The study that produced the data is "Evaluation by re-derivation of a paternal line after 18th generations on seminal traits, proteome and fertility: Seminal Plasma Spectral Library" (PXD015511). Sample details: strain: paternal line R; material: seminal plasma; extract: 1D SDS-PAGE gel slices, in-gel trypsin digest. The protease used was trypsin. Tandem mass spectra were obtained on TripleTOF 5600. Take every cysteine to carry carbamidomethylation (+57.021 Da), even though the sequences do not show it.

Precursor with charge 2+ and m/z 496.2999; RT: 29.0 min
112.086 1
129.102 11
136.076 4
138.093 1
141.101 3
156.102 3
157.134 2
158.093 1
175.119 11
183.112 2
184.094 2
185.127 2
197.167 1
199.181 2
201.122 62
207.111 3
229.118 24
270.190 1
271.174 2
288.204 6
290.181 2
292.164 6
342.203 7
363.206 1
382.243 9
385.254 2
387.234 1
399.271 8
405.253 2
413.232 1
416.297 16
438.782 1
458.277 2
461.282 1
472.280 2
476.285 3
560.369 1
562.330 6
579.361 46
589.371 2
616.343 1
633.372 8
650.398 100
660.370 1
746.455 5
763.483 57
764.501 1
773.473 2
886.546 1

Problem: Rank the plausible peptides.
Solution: DLLAYKLR
Posterior probability: 99%

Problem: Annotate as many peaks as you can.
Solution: 175.119: y(1), 288.204: y(2), 416.297: y(3), 579.361: y(4), 290.181: y(4)^2, 650.398: y(5), 763.483: y(6), 382.243: y(6)^2, 438.782: y(7)^2, 229.118: b(2), 342.203: b(3), 413.232: b(4), 158.093: y(1)-17, 270.190: y(2)-18, 271.174: y(2)-17, 399.271: y(3)-17, 562.330: y(4)-17, 633.372: y(5)-17, 746.455: y(6)-17, 201.122: a(2), 157.134: int(LA-28), 185.127: int(LA), 292.164: int(YK), 476.285: int(LAYK), 112.086: immonium R-17, 136.076: immonium Y

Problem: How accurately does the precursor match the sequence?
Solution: The calculated m/z equals 496.3004; accordingly, the error equals -1.0 ppm.

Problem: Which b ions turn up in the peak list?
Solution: b2, b3 and b4.